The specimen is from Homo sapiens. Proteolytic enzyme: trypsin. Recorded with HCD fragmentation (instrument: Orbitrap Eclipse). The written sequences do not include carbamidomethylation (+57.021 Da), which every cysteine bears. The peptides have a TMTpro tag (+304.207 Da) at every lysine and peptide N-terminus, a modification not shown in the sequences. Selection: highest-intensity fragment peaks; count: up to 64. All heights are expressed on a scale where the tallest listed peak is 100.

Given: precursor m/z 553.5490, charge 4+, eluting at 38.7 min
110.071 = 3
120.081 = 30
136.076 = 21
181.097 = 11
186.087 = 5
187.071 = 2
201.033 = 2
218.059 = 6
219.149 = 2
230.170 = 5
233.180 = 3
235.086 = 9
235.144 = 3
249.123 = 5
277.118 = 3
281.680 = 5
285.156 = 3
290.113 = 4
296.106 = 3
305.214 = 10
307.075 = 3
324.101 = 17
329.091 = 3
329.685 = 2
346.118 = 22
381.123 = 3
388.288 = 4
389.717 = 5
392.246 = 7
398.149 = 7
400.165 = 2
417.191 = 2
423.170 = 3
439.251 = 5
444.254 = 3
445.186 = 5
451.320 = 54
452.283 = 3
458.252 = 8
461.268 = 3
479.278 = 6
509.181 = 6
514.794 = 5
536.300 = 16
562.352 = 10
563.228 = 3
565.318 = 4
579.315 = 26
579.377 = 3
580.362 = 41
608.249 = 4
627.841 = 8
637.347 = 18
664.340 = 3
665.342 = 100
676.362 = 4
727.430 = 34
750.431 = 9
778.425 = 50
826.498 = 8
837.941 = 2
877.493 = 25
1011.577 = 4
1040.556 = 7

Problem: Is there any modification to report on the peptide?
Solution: No reportable modification.

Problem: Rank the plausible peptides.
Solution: SSGEIVYCGQVFEK
Reliability: 90%

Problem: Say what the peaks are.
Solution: 120.081 (immonium F), 136.076 (immonium Y), 186.087 (int. GQ), 187.071 (int. GE), 218.059 (int. CG), 249.123 (int. FE-28), 277.118 (int. FE), 281.680 (y2-18^2), 285.156 (int. GQV), 296.106 (int. YC-28), 305.214 (tag ion), 324.101 (int. YC), 346.118 (int. CGQ), 381.123 (int. YCG), 392.246 (b1), 423.170 (int. VYC), 445.186 (int. CGQV), 451.320 (y1), 461.268 (b2-18), 479.278 (b2), 509.181 (int. YCGQ), 536.300 (b3), 562.352 (y2-18), 580.362 (y2), 637.347 (a4), 665.342 (b4), 727.430 (y3), 750.431 (a5), 778.425 (b5), 826.498 (y4), 877.493 (b6), 1011.577 (y6), 1040.556 (b7)

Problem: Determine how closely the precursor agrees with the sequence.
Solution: Referenced to the computed m/z of 553.5457, the error is +5.9 ppm.

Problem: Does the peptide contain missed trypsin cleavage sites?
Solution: No site was missed.

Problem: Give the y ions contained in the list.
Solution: y1, y2, y3, y4 and y6.